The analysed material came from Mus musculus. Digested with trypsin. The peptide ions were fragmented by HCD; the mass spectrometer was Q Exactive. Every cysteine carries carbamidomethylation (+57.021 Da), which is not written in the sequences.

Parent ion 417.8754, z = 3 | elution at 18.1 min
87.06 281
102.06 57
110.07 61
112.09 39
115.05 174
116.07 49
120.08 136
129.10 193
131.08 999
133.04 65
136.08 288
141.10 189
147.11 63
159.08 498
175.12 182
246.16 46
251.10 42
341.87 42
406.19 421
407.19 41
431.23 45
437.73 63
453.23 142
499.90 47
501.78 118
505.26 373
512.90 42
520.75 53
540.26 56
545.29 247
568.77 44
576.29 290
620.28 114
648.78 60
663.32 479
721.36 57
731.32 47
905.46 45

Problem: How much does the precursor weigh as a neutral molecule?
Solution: 1250.604 Da, calculated as (m/z − 1.00728) × 3.

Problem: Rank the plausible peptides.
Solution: SASTK[+114.0429]SAVCAR (99%)

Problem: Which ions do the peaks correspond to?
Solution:
112.09: imm. R-NH3
131.08: a2
133.04: imm. C(cam)
159.08: b2
175.12: y1
246.16: y2
406.19: y3
431.23: internal STK[+114.0429]
453.23: y7++
505.26: y4
576.29: y5
663.32: y6
905.46: y7